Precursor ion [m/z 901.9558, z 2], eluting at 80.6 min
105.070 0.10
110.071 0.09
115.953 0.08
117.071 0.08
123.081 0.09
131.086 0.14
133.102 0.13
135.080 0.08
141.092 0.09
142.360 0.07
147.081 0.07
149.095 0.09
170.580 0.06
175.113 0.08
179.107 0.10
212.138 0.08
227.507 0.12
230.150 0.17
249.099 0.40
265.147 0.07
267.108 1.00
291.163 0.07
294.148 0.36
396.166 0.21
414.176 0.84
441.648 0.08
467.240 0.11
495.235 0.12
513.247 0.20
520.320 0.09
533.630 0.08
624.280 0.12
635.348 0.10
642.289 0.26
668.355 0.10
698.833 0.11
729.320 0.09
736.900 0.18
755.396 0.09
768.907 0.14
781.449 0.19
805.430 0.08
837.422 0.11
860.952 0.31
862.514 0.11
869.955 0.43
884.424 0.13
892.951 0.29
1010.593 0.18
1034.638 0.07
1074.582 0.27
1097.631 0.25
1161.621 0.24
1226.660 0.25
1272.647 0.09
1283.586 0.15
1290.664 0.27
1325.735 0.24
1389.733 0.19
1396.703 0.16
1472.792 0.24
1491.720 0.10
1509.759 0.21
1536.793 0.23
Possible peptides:
1. EHFVESPDKVDLIM[+15.9949]K (prob. 99%)
PTMs: oxidation on M14
Formula: C80H127N19O26S
Cleavages seen: 11 of 14
Source protein: Probable 2-methylcitrate dehydratase (PDH1, Q12428)
Protein positions: 480-494
Protein's organism: Saccharomyces cerevisiae
Measured neutral mass: 1801.897 Da
Annotated peaks: 267.108 -> b2, 414.176 -> b3, 869.955 -> precursor-CH4SO 2+, 249.099 -> b2-H2O, 294.148 -> y2, 892.951 -> precursor-H2O 2+, 1290.664 -> y11, 1074.582 -> y9, 642.289 -> b5, 1226.660 -> y11-CH4SO, 1472.792 -> y13-CH4SO, 1325.735 -> y12-CH4SO, 1161.621 -> y10, 1536.793 -> y13, 396.166 -> b3-H2O, 1509.759 -> b13, 513.247 -> b4, 1389.733 -> y12, 736.900 -> y13-CH4SO 2+, 1010.593 -> y9-CH4SO, 230.150 -> y2-CH4SO, 1283.586 -> b11, 768.907 -> y13 2+, 624.280 -> b5-H2O, 495.235 -> b4-H2O, 862.514 -> y7, 698.833 -> b12 2+, 837.422 -> y14 2+, 635.348 -> y5, 1491.720 -> b13-H2O, 1272.647 -> y11-H2O, 729.320 -> b6, 110.071 -> Imm-H, 520.320 -> y4, 755.396 -> b13 2+, 805.430 -> y14-CH4SO 2+

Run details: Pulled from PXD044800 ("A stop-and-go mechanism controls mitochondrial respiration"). Sample origin: Saccharomyces cerevisiae. Recorded for this sample: material: mitochondria. Proteins were proteolysed with trypsin. Instrument for these spectra: Orbitrap Exploris 480.